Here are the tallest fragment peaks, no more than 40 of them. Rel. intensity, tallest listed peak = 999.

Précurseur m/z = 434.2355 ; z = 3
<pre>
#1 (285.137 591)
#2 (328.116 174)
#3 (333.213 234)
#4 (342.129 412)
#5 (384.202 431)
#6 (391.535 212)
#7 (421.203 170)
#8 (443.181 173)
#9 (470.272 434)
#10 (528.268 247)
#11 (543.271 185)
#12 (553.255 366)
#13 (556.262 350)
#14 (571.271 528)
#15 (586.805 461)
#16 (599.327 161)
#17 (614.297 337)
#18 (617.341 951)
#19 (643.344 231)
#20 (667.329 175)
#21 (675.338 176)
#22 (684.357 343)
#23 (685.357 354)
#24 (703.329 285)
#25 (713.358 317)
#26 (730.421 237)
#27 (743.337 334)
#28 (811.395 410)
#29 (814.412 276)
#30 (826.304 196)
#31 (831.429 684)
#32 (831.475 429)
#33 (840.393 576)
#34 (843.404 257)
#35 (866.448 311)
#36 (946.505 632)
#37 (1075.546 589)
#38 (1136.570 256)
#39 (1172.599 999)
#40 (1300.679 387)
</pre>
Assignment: KPEDTLFHVSK (confidence 99%)
Calculated monoisotopic mass: 1299.6823 Da
Intensity explained: 69%
Backbone bonds with an ion: 8 of 10
Observed mass: 1299.685 Da
Residues the ladder does not order: V9-K11
Fragment annotation:
mz,ion
1172.599,y10
617.341,y5
831.429,b7
946.505,y8
285.137,internal FH
1075.546,y9
571.271,b5
586.805,y10^2
470.272,y4
384.202,internal FHV
831.475,y7
342.129,internal PED
553.255,b5-H2O
556.262,internal PEDTL
684.357,b6
703.329,internal PEDTLF
814.412,b7-NH3
1136.570,b10-H2O
730.421,y6
333.213,y3
391.535,y10^3
667.329,b6-NH3
443.181,internal PEDT
599.327,y5-H2O

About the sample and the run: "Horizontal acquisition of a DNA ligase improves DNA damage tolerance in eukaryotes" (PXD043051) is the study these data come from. The analysed material came from Adineta vaga. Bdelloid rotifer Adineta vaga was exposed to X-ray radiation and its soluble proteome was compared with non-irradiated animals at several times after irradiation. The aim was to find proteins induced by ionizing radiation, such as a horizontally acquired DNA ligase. Sample details: material: whole animal soluble protein extract. The digestion used trypsin. Measured on timsTOF Pro.